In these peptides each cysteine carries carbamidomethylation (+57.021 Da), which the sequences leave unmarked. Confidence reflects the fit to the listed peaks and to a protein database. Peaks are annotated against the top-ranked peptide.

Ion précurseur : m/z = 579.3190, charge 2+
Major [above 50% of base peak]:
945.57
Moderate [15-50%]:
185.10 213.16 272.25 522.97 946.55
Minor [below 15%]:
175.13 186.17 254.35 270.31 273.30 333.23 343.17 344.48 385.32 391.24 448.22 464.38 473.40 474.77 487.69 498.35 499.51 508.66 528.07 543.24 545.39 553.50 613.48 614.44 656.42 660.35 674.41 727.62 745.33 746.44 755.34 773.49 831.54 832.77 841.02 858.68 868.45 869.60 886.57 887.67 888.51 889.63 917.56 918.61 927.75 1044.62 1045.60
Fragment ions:
| m/z | ion |
|---|---|
| 175.13 | y1 +R |
| 272.25 | y2 +P |
| 385.32 | y3 +L |
| 498.35 | y4 +L |
| 613.48 | y5 +D |
| 831.54 | y6 +W(+31.99) |
| 945.57 | y8 +GG |
| 473.40 | y8^2 |
| 1044.62 | y9 +V |
| 522.97 | y9^2 |
| 213.16 | b2 +IV |
| 270.31 | b3 +G |
| 545.39 | b5 +GW(+31.99) |
| 660.35 | b6 +D |
| 773.49 | b7 +L |
| 886.57 | b8 +L |
| 185.10 | a2 |
| 499.51 | y4 isotope |
| 614.44 | y5 isotope |
| 887.67 | b8 isotope |
| 946.55 | y8 isotope |
| 1045.60 | y9 isotope |
Possible identities:
1. IVGGW(+31.99)DLLPR [fairly high]
Chemical formula: C53H84N14O15
Precursor error: -0.5 ppm
Matched intensity: 86%
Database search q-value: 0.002
From protein: Amine oxidase (IL4I1, A0A8D0TQD1)
Species: Sus scrofa

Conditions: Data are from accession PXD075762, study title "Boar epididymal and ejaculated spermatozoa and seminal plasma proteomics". Origin (species): Sus scrofa domesticus. Recorded for this sample: strain: Pietrain; material: epididymal spermatozoa; health: mature fertile; fraction: gel band 18; extract: SDS extraction, SDS-PAGE in-gel tryptic digest. Protease used: trypsin. Instrument and fragmentation method: LTQ Orbitrap Velos, CID. Fragment masses are of low resolution, good to about 0.5 m/z.